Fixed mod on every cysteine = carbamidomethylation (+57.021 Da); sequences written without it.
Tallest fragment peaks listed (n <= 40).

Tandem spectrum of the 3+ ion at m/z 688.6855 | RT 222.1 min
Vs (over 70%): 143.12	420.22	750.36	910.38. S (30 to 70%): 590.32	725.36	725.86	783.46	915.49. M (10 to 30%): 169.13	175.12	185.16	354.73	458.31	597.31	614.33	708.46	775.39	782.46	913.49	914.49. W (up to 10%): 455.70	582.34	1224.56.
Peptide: ISNWLLLGSGLCCGLGSTR
Estimated probability: 90%
Alternative assignments: none
PTMs: only the fixed ones
Molecular formula: C88H146N26O27S2
Calculated monoisotopic mass: 2063.0292 Da
Intensity explained: 53%
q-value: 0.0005
Protein's organism: Pseudomonas putida
Neutral mass: 2063.035 Da
Labelled peaks: 175.12 = y1 | 420.22 = y4 | 590.32 = y6 | 750.36 = y7 | 910.38 = y8 | 455.70 = y8²⁺ | 1224.56 = y12 | 725.86 = y14²⁺ | 614.33 = b5 | 597.31 = b5-NH3

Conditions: Taxon: Pseudomonas putida KT2440. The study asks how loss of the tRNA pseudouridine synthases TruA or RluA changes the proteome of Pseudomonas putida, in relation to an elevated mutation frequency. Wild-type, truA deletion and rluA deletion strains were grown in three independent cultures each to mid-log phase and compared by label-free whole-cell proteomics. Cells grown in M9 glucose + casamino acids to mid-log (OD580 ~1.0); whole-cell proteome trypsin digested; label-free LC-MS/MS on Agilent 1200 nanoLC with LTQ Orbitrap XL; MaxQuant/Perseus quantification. Experimental condition: strain: PaW85 (KT2440 isogenic); material: whole cells; genotype: wild type; medium: M9 glucose + casamino acids; time: mid-log phase. Cleavage enzyme: trypsin. The spectra were recorded on LTQ Orbitrap XL.